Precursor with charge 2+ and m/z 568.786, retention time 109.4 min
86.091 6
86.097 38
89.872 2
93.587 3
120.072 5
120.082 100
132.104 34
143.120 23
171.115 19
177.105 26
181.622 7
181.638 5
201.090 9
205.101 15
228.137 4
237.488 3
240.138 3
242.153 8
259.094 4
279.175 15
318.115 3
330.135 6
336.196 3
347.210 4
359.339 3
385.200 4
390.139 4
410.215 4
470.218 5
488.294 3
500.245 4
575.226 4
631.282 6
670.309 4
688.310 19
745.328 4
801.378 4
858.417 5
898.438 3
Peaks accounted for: 132.104 y(1), 279.175 y(2), 336.196 y(3), 171.115 b(2), 242.153 b(3), 500.245 b(5), 631.282 b(6), 688.310 b(7), 801.378 b(8), 858.417 b(9), 143.120 a(2), 177.105 int. GF-CO, 201.090 int. AE, 205.101 int. GF, 228.137 int. GIG, 259.094 int. EE, 318.115 int. EMG, 330.135 int. AEE, 390.139 int. EEM, 86.097 L/I immonium, 120.082 F immonium
Candidates, best first:
- AVAEEMGIGFL | secure, 99%
PTMs: none; Calculated mass: 1135.5583 Da; Matched intensity: 83%; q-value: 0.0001; Measured neutral mass: 1135.557 Da; Order taken from the database: A1-V2

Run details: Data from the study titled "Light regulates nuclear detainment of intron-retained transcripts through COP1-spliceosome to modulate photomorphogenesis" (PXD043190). The sample analysed here came from Arabidopsis thaliana. Sample details: genotype: DCS1 overexpression (YFP tag); treatment: immunoprecipitation bait DCS1 (YFP tag). Digested with trypsin. Acquisition: HCD on Orbitrap Fusion.